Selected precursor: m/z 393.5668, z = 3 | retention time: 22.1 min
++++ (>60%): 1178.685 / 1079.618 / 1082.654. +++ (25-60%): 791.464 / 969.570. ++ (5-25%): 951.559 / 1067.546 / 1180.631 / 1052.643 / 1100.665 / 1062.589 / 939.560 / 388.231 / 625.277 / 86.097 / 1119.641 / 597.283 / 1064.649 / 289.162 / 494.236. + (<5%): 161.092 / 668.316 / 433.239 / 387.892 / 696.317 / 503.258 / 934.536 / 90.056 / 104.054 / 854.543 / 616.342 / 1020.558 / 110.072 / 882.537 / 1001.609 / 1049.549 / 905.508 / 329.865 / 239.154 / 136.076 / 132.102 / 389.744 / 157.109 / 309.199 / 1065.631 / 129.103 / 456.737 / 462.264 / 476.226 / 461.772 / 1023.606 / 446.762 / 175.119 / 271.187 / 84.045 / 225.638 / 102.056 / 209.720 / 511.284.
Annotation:
1178.685,precursor
791.464,b6
388.231,y3
86.097,imm L/I
433.239,b3-NH3
387.892,precursor-NH3+++
503.258,y4
616.342,y5
110.072,imm H
905.508,b7
157.109,b2++
225.638,b3++
Likeliest peptide: RRHIIDNRV (0.90)
Mods: none
Chemical formula: C49H87N21O13
Precursor mass error: -0.6 ppm
Intensity explained: 30%
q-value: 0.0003
From protein: Septin-2 (SEPTIN2, Q15019)
Protein positions: 138-146
Organism: Homo sapiens
Order not fixed by the main ion series: R8-V9

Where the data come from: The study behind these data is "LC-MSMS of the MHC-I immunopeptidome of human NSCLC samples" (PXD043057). Source species: Homo sapiens. Was there a digestion step? No, the peptides were measured without protease treatment. Acquired on orbitrap.